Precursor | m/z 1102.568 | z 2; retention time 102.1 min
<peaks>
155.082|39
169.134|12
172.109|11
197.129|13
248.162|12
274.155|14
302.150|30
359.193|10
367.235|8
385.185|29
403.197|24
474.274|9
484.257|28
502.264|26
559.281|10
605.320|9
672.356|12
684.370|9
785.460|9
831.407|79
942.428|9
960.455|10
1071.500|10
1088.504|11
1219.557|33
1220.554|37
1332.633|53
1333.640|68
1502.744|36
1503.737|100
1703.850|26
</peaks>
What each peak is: 248.162 is y2 +TK, 605.320 is y5 +LDE, 831.407 is y7 +PE, 960.455 is y8 +E, 1088.504 is y9 +Q, 1219.557 is y10 +M, 1332.633 is y11 +L, 1502.744 is y13 +GI, 502.264 is b5, 359.193 is y3-H2O, 942.428 is y8-H2O, 1071.500 is y9-NH3, 484.257 is b5-H2O, 684.370 is b7-H2O, 474.274 is a5, 155.082 is int. PG, 302.150 is int. PGF, 403.197 is int. PGFT, 1220.554 is y10 iso1, 1333.640 is y11 iso1
Peptide: LSPGFTVGILMQEPELDETK
Est. probability: 90%
Modifications: none; Formula: C98H158N22O33S; Source protein: Energy-dependent translational throttle protein EttA (ettA, A0ACD4B1E5)

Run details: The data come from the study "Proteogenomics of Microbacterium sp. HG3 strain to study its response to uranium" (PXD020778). Sample source (organism): Microbacterium sp. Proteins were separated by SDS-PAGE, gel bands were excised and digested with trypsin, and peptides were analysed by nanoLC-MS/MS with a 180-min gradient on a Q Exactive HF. Sample conditions: strain: HG3. Digestion was done with trypsin. Acquisition instrument: Q Exactive HF.